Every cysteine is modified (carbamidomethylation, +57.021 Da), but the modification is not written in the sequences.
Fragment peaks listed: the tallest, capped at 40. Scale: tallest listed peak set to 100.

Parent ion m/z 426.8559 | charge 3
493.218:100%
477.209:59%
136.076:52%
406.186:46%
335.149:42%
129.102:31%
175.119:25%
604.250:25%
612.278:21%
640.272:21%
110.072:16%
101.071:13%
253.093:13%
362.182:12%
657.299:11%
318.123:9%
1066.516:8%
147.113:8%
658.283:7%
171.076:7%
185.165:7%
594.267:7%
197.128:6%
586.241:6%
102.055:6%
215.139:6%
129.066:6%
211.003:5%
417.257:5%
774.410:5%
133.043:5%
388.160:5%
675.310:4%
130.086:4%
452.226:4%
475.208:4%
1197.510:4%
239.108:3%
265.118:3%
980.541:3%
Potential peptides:
1. EIHDYQSACR (confidence 99%)
Mods: only the fixed ones
Chemical formula: C52H79N17O19S
Intensity explained: 74%
Cleavages seen: 5 of 9
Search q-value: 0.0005
Measured neutral mass: 1277.546 Da
Residues whose order the peaks leave open: E1-Y5
Labelled peaks: 101.071 [immonium Q] | 102.055 [a1] | 110.072 [immonium H] | 133.043 [immonium C(cam)] | 136.076 [immonium Y] | 175.119 [y1] | 215.139 [a2] | 239.108 [b4-H2O^2+] | 253.093 [internal HD] | 318.123 [y2-NH3] | 335.149 [y2] | 362.182 [b3-H2O] | 406.186 [y3] | 475.208 [y4-H2O] | 477.209 [b4-H2O] | 493.218 [y4] | 604.250 [y5-NH3] | 640.272 [b5-H2O] | 658.283 [b5]

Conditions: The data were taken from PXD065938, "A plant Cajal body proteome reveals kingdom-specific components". organism=Nicotiana benthamiana. Recorded for this sample: material: leaf; extract: streptavidin-enriched biotinylated proteins; treatment: biotin labelling; method: Q Exactive HF, top7; pooled peak list. The digest was prepared with trypsin. Fragment peaks have been charge-reduced to 1+ wherever their charge could be determined.